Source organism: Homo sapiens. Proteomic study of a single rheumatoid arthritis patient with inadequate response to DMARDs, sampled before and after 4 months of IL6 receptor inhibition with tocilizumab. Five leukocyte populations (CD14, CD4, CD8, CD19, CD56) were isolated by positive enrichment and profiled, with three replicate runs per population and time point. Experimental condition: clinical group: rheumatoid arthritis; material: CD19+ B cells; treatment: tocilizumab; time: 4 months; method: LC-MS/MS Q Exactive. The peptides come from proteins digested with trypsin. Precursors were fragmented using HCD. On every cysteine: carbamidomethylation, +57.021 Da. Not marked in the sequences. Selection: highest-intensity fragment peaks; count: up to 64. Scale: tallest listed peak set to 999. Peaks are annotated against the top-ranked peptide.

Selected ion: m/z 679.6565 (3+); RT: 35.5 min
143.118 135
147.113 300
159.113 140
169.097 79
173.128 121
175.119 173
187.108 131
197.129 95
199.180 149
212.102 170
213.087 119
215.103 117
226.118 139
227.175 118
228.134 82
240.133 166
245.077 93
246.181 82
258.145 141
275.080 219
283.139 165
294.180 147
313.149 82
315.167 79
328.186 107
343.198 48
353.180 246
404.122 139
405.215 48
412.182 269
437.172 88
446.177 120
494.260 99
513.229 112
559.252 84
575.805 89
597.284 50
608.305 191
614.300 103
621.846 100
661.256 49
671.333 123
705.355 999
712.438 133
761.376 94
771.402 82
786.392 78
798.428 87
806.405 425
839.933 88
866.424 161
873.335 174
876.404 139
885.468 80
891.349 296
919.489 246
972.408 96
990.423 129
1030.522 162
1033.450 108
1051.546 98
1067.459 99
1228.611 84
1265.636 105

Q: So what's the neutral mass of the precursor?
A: The neutral mass is 2035.948 Da, from (m/z − 1.00728) × 3.

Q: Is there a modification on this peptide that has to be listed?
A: The answer is no.

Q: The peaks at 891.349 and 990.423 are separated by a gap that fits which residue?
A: Difference 99.074, in line with valine (V) (residue mass 99.068).

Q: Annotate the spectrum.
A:
147.113 y1+
294.180 y2+
494.260 y4+
608.305 y5+
705.355 y6+
353.180 y6++
806.405 y7+
919.489 y8+
275.080 b2+
404.122 b3+
661.256 b5+
891.349 b7+
446.177 b7++
990.423 b8+
405.215 y3-H2O+
1030.522 y9-NH3+
873.335 b7-H2O+
437.172 b7-H2O++
972.408 b8-H2O+
212.102 internal-PN
228.134 internal-VQ
240.133 internal-EK-H2O
258.145 internal-EK
283.139 internal-PNA
313.149 internal-TPN
343.198 internal-QLT
412.182 internal-PNAE
559.252 internal-PNAEF

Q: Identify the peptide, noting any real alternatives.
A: NCEKEETVQLTPNAEFK
How sure: secure
Not ruled out: none in contention